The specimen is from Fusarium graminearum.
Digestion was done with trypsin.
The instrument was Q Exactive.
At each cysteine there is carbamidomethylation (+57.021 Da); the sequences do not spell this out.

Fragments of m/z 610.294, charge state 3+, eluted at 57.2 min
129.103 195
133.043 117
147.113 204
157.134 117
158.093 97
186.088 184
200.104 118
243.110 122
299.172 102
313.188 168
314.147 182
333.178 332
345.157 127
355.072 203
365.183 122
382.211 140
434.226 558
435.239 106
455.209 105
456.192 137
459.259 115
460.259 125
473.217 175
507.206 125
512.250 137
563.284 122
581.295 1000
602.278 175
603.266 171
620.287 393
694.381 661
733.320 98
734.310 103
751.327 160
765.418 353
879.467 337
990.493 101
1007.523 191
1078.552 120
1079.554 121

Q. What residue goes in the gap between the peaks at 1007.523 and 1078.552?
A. Observed difference: 71.029. Matching residue: alanine (A). Residue mass: 71.037.

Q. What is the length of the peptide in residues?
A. Residue count: 17.

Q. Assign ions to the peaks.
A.
* 129.103 = y1-H2O
* 133.043 = imm C(cam)
* 147.113 = y1
* 158.093 = AN-CO internal
* 186.088 = AN internal
* 200.104 = b2
* 243.110 = GAN internal
* 299.172 = NAI internal
* 313.188 = b3
* 314.147 = AGAN internal
* 333.178 = y3
* 345.157 = ALC internal
* 434.226 = y4
* 455.209 = b4-H2O
* 456.192 = b4-NH3
* 473.217 = b4
* 563.284 = y5-H2O
* 581.295 = y5
* 602.278 = b5-H2O
* 603.266 = b5-NH3
* 620.287 = b5
* 694.381 = y6
* 733.320 = b6-H2O
* 734.310 = b6-NH3
* 751.327 = b6
* 765.418 = y7
* 879.467 = y8
* 990.493 = y10-NH3
* 1007.523 = y10
* 1078.552 = y11
* 1079.554 = y11 iso1

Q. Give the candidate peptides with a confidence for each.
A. QALCFMAGANAIFTGEK (very high)

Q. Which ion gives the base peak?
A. mz=581.295; ion=y5; description=the last 5 residues (FTGEK), charge 1+

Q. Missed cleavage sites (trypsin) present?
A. Count: 0.

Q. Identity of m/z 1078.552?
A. The ion at m/z 1078.552 is y11, corresponding to the last 11 residues (AGANAIFTGEK), charge 1+.

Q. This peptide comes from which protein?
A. biotin synthase (FUG_LOCUS431632, A0A4E9EF55, Gibberella zeae), residues 380 to 396.